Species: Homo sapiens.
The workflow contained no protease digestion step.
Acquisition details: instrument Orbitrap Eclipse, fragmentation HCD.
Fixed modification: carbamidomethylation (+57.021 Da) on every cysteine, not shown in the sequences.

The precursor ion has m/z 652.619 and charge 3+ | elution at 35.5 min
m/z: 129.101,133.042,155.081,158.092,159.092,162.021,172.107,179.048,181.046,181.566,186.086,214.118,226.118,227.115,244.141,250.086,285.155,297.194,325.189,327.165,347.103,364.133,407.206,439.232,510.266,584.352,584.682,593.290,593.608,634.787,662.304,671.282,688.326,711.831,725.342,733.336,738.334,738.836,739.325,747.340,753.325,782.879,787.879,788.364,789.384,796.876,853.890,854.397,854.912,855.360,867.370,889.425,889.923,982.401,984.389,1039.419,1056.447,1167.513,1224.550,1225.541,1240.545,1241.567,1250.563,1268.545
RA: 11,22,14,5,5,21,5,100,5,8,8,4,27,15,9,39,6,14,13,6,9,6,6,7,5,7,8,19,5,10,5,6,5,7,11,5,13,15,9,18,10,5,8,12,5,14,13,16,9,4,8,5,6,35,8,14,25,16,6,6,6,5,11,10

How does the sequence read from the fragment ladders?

With m/z 652.619 and charge 3+, the precursor has a neutral mass of 1954.835 Da.

Here is the y series, read from the C-terminus and starting from water plus a proton (19.018):
y1 179.048: +160.030 = C(+57.02)
y2 250.086: +71.038 = A
y3 364.133: +114.047 = N
y? 688.326: +324.193 = residues not identified by this step
MH+ - last y ion: 1267.52 = residues not identified by this step

Reading from the N-terminal end, the b series starts at a proton (1.007):
b2 244.141: +243.134 = perhaps D + K, or R + S (order unknown)
b3 407.206: +163.065 = Y
b4 593.290: +186.084 = W
b5 753.325: +160.035 = C(+57.02)
b6 867.370: +114.045 = N
b7 982.401: +115.031 = D
b8 1039.419: +57.018 = G
b9 1167.513: +128.094 = K
b10 1268.545: +101.032 = T

Reading, N- to C-terminus: <243.134>YWCNDGKT<324.193>NAC (unresolved stretches are given as masses).

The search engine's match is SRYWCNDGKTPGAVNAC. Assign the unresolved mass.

243.134 = SR (calculated 243.133)
324.193 = PGAV (calculated 324.180)
The whole peptide comes to 1954.841 Da, against 1954.835 measured.

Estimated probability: 0.99
Annotation: 179.048 is y1, 250.086 is y2, 982.401 is b7, 593.290 is b4, 747.340 is b13(2+), 854.397 is b15(2+) M+1, 1167.513 is b9, 227.115 is b2-17, 738.836 is b13-17(2+), 1039.419 is b8, 796.876 is b14(2+), 738.334 is b13-18(2+), 325.189 is int(PGAV), 853.890 is b15(2+), 788.364 is b14-17(2+), 1250.563 is b10-18, 753.325 is b5, 634.787 is b10(2+), 1268.545 is b10, 347.103 is y3-17, 244.141 is b2, 867.370 is b6, 787.879 is b14-18(2+), 439.232 is int(PGAVN), 711.831 is b12(2+), 407.206 is b3, 889.923 is b16(2+) M+1, 671.282 is y7-17, 364.133 is y3, 889.425 is b16(2+), 688.326 is y7, 159.092 is imm(W)